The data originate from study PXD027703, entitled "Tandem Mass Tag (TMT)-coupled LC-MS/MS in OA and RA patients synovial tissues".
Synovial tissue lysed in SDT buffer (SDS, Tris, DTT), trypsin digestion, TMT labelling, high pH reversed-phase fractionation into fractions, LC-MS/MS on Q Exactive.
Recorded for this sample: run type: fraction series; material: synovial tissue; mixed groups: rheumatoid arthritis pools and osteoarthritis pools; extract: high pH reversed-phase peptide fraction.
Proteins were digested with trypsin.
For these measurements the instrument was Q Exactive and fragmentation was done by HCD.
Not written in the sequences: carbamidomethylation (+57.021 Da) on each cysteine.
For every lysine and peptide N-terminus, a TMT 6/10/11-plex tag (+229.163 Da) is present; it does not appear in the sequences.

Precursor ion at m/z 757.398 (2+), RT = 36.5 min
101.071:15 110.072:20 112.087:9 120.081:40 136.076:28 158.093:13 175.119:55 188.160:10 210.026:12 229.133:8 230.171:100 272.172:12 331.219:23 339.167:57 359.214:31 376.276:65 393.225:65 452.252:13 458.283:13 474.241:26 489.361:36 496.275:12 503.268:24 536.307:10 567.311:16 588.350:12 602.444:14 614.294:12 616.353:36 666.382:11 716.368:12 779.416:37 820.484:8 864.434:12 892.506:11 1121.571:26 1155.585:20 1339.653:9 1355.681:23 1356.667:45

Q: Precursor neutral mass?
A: Neutral mass: 1512.781 Da; formula: (m/z − 1.00728) × 2.

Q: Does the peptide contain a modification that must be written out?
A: No, there is none to report.

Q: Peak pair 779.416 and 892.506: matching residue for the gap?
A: Gap 113.090: leucine or isoleucine (L/I), residue mass 113.084.

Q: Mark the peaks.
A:
ion	m/z
y1 +R	175.119
y3 +FA	393.225
y10	1155.585
b1 +E	359.214
b3 +GS	503.268
b4 +I	616.353
b5 +Y	779.416
b6 +L	892.506
b8 +ND	1121.571
y1-NH3	158.093
y2-NH3	229.133
a1	331.219
imm. R-NH3	112.087
imm. F	120.081
imm. Y	136.076
whole tag	230.171

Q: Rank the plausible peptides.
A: EGSIYLNDFAR
Confidence: 99%
Alternative assignments: nothing close

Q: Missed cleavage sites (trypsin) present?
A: No missed cleavages.

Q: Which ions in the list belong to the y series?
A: y1, y3 and y10.